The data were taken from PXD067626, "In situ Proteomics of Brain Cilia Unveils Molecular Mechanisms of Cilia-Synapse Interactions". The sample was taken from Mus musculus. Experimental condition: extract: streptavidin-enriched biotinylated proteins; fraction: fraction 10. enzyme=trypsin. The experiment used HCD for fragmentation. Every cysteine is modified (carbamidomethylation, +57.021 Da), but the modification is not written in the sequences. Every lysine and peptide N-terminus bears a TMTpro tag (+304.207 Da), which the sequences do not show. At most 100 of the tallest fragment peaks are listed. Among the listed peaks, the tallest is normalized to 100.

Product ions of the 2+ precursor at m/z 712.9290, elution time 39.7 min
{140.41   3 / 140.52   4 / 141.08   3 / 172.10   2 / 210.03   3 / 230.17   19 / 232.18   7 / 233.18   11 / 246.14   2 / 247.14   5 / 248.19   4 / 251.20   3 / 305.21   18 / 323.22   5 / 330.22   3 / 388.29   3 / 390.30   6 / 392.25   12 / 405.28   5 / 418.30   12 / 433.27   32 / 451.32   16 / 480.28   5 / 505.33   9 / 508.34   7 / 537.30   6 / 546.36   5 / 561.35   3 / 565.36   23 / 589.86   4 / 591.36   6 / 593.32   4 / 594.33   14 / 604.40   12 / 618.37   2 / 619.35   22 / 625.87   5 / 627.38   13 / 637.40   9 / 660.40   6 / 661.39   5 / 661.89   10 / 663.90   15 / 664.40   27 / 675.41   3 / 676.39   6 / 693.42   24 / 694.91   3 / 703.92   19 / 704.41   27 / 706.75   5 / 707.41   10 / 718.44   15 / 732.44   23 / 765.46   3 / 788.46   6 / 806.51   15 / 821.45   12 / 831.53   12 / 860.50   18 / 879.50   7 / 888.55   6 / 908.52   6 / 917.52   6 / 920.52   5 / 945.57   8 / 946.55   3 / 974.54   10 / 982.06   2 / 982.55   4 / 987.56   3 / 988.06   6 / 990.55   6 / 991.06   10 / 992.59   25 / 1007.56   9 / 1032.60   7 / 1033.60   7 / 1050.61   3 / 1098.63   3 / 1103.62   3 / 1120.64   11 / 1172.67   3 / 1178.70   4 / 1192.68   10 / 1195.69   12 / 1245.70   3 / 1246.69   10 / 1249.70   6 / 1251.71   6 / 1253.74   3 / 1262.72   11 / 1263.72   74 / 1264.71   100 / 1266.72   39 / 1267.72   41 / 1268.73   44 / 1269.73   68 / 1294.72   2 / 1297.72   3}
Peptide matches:
1) QWIQGGK (99%)
Mods: only the fixed ones
Error: +0.1 ppm
Share of listed intensity explained: 26%
Cleavages seen: 6 of 6
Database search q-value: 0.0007
Protein: Endoplasmic reticulum mannosyl-oligosaccharide 1,2-alpha-mannosidase (Man1b1, A2AJ15)
What each peak is:
305.21  intact tag
405.28  a1
433.27  b1
451.32  y1
508.34  y2
565.36  y3
591.36  a2
619.35  b2
675.41  y4-H2O
676.39  y4-NH3
693.42  y4
703.92  p-H2O(2+)
704.41  p-NH3(2+)
732.44  b3
806.51  y5
860.50  b4
917.52  b5
974.54  b6
992.59  y6